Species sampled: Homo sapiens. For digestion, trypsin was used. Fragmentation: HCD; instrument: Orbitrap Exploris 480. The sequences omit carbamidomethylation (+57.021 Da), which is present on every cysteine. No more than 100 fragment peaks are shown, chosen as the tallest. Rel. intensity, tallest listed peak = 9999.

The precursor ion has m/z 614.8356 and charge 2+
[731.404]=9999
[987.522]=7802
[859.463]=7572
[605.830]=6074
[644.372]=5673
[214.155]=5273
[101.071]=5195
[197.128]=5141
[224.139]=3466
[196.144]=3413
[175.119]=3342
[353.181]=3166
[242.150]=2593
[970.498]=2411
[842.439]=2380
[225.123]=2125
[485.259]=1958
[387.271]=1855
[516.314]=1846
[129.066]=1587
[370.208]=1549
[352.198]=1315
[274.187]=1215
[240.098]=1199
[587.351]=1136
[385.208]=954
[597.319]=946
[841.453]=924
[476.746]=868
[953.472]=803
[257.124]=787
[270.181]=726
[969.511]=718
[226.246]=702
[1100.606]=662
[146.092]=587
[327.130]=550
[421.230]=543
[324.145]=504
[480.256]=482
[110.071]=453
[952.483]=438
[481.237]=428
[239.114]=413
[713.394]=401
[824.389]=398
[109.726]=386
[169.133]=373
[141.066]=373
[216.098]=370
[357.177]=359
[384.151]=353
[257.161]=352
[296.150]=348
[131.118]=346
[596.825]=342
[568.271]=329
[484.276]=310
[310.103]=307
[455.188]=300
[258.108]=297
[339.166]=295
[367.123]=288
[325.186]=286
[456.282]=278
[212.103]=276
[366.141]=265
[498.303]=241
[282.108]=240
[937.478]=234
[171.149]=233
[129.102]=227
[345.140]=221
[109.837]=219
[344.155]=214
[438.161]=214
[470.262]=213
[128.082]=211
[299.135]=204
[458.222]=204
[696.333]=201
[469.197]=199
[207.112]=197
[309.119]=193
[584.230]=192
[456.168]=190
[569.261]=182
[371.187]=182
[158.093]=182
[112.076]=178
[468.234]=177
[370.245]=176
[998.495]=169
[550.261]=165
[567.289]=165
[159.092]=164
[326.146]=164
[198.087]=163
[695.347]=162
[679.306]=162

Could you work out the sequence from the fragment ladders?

The precursor ion at m/z 614.8356 carries charge 2+, so its neutral mass is 1227.657 Da.

From a start of water plus a proton (19.018), the y ions read from the C-terminal end:
y1 175.119: +156.101 = R
y2 274.187: +99.068 = V
y3 387.271: +113.084 = L/I
y4 516.314: +129.043 = E
y5 587.351: +71.037 = A
y6 644.372: +57.021 = G
y7 731.404: +87.032 = S
y8 859.463: +128.059 = Q
y9 987.522: +128.059 = Q
y10 1100.606: +113.084 = L/I
Whole peptide (MH+) minus the last y ion: 128.06 = Q

For the b series, read from the N-terminus and start from a proton (1.007):
b2 242.150: +241.143 = possibly L/I + Q (order not shown)
b3 370.208: +128.058 = Q

QLQQSGAELVR is the matched peptide, and its calculated mass is 1227.657 Da. These steps cannot tell L from I.

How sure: 0.99
Fragment assignments:
175.119	y1
274.187	y2
387.271	y3
516.314	y4
587.351	y5
644.372	y6
731.404	y7
859.463	y8
987.522	y9
1100.606	y10
242.150	b2
370.208	b3
158.093	y1-NH3
257.161	y2-NH3
370.245	y3-NH3
498.303	y4-H2O
713.394	y7-H2O
841.453	y8-H2O
842.439	y8-NH3
421.230	y8-H2O(2+)
969.511	y9-H2O
970.498	y9-NH3
485.259	y9-H2O(2+)
224.139	b2-H2O
225.123	b2-NH3
352.198	b3-H2O
353.181	b3-NH3
480.256	b4-H2O
481.237	b4-NH3
567.289	b5-H2O
568.271	b5-NH3
695.347	b7-H2O
696.333	b7-NH3
824.389	b8-H2O
937.478	b9-H2O
101.071	a1
214.155	a2
605.830	parent-H2O(2+)
129.066	internal-GA
198.087	internal-QS-H2O
216.098	internal-QS
240.098	internal-GAE-H2O
257.124	internal-QQ
258.108	internal-GAE
326.146	internal-QQS-H2O
344.155	internal-QQS
345.140	internal-SGAE